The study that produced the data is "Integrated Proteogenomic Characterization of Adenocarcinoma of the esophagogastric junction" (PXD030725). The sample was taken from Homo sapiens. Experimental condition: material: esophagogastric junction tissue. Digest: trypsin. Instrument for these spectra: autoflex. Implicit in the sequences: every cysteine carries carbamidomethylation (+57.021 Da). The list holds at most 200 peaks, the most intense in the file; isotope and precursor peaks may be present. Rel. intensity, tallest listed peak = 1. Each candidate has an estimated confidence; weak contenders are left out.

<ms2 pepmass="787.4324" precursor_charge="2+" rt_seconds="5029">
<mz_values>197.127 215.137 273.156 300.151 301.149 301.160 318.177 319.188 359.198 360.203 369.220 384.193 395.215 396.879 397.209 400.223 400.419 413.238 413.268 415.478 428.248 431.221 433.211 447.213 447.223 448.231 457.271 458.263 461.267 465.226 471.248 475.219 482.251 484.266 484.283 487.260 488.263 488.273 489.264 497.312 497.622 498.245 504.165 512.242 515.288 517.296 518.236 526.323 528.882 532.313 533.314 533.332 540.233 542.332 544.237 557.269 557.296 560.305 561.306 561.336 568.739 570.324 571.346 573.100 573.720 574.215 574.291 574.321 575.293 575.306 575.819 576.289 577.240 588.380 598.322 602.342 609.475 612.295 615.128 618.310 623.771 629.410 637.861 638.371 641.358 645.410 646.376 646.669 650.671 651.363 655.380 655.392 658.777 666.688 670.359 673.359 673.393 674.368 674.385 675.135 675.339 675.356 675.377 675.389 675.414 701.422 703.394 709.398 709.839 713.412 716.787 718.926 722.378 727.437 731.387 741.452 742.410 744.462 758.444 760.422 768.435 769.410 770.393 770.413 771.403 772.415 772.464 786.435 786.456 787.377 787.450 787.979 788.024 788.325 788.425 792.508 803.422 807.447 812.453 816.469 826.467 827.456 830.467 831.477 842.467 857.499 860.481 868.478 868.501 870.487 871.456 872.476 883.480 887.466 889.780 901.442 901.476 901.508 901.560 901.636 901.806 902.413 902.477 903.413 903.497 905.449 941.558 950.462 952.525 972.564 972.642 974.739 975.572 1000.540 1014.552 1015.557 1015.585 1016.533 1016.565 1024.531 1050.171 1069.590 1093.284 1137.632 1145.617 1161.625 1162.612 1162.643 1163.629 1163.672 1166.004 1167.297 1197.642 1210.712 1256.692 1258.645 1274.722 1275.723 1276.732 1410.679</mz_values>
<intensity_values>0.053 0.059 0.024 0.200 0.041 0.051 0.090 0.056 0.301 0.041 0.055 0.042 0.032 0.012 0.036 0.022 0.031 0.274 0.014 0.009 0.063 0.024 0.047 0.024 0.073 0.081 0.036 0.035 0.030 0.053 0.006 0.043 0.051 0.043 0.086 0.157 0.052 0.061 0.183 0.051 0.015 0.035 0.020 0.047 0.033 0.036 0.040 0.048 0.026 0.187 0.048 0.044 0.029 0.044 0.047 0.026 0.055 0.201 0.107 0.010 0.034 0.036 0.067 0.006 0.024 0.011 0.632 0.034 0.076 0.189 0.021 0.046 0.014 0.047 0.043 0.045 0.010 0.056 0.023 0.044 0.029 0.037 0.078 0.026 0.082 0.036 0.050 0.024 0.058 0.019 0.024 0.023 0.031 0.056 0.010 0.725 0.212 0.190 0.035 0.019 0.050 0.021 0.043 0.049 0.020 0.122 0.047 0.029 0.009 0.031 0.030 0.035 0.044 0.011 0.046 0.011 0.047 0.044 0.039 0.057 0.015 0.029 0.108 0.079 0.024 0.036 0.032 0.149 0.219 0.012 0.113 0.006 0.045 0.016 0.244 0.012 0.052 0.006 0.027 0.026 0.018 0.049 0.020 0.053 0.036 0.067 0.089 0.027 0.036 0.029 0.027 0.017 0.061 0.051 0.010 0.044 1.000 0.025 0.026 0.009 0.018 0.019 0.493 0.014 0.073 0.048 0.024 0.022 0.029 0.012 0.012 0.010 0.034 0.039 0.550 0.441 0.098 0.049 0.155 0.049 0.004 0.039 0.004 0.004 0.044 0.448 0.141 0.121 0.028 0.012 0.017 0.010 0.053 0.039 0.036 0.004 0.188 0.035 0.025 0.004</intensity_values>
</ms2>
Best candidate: GLELFLDLVSQPSR
How sure: firm
Modifications: none
Molecular formula: C71H116N18O22
Share of listed intensity explained: 48%
Cleavages seen: 8 of 13
Residues the ladder does not order: G1-E3, D7-L8, P12-R14
Fragment annotation: 901.48 -> y8 | 673.36 -> y6 | 574.29 -> y5 | 1014.55 -> y9 | 1161.63 -> y10 | 1015.56 -> y9 isotope | 359.20 -> y3 | 413.24 -> b4 | 673.39 -> b6 | 560.31 -> b5 | 300.15 -> b3 | 674.37 -> y6 isotope | 1274.72 -> y11 | 532.31 -> a5 | 487.26 -> y4 | 1016.57 -> y9 2nd isotope | 561.31 -> b5 isotope | 770.41 -> b7-H2O | 637.86 -> y11^2 | 575.29 -> y5 isotope | 428.25 -> int. LVSQ | 883.48 -> b8-H2O | 1197.64 -> b11-H2O | 488.26 -> y4 isotope | 533.31 -> a5 isotope | 360.20 -> y3 isotope | 1069.59 -> b10-H2O | 1256.69 -> y11-H2O | 1275.72 -> y11 isotope | 769.41 -> y7-NH3 | 557.27 -> y5-NH3 | 901.51 -> b8 | 1276.73 -> y11 2nd isotope | 655.38 -> b6-H2O | 768.44 -> y7-H2O